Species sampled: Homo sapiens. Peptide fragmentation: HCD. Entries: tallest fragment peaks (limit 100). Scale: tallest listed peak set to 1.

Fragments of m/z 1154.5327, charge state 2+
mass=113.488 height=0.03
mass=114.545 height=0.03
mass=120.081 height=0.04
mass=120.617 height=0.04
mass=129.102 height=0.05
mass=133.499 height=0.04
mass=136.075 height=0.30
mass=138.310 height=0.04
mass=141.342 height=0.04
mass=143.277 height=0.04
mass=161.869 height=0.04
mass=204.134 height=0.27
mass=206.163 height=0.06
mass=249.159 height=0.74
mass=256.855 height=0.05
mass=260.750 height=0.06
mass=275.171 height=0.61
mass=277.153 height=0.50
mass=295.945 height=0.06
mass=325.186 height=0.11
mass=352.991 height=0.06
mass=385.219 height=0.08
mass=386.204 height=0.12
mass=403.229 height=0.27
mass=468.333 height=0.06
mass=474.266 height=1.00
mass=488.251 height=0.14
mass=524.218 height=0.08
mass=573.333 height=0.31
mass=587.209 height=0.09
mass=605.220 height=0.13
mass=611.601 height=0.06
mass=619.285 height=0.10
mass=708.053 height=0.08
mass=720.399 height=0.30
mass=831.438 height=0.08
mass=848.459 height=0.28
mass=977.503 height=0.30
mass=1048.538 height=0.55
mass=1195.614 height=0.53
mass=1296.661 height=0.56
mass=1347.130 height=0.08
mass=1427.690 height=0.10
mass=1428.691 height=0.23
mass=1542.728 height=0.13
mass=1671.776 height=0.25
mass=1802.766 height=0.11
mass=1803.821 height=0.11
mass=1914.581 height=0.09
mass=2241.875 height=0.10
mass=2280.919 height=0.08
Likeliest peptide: YIAGTMEDMTFAEQFVAQAGK
Estimated probability: 0.99
PTMs: none | Calculated monoisotopic mass: 2307.0552 Da | Cleavages seen: 15 of 20 | Protein match: 11-beta-hydroxysteroid dehydrogenase 1 (HSD11B1, P28845) | Protein positions: 88-108 | Residues whose order the peaks leave open: Y1-I2, A3-M6, G20-K21
Explained peaks:
* 474.266 = y5
* 249.159 = a2
* 275.171 = y3
* 1296.661 = y12
* 1048.538 = y10
* 1195.614 = y11
* 277.153 = b2
* 573.333 = y6
* 720.399 = y7
* 136.075 = imm Y
* 977.503 = y9
* 848.459 = y8
* 403.229 = y4
* 204.134 = y2
* 1671.776 = y15
* 488.251 = b5-18
* 1542.728 = y14
* 386.204 = y4-17
* 1427.690 = y13
* 619.285 = b6-18
* 385.219 = y4-18
* 831.438 = y8-17
* 129.102 = y1-18
* 120.081 = imm F